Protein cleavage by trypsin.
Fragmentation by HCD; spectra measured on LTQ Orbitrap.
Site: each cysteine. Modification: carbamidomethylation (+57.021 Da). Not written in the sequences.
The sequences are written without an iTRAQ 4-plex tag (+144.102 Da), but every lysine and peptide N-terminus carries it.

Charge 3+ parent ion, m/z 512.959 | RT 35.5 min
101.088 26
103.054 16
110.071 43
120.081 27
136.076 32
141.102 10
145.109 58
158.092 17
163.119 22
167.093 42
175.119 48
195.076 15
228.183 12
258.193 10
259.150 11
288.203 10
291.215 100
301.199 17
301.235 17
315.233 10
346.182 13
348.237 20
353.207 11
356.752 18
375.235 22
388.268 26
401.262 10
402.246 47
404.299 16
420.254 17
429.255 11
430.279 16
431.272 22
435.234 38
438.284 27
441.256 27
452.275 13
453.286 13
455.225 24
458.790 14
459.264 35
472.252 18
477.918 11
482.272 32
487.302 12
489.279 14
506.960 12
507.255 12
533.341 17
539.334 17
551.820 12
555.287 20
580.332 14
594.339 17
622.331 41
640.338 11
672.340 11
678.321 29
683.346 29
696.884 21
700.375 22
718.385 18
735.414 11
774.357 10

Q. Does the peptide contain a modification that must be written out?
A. No, none to report.

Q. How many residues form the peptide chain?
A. Residue count: 11.

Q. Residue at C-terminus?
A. Arginine [R].

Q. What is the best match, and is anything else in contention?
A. LKVTEGGEPYR, probability 99%

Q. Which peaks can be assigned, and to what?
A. y1+ (175.119) | y3+ (435.234) | y6+ (678.321) | y10++ (640.338) | b1+ (258.193) | b3++ (315.233) | b5++ (430.279) | b6++ (458.790) | b7++ (487.302) | b8++ (551.820) | y1-NH3+ (158.092) | b4-H2O++ (356.752) | p-H2O+++ (506.960) | Y immonium (136.076) | whole tag (145.109)

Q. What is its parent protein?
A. Neutral alpha-glucosidase AB (GANAB, Q14697), residues 268 to 278.

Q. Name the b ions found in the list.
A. b1, b3, b5, b6, b7 and b8.

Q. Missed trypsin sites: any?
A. 1 missed, following K2.

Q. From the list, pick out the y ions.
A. y1, y3, y6 and y10.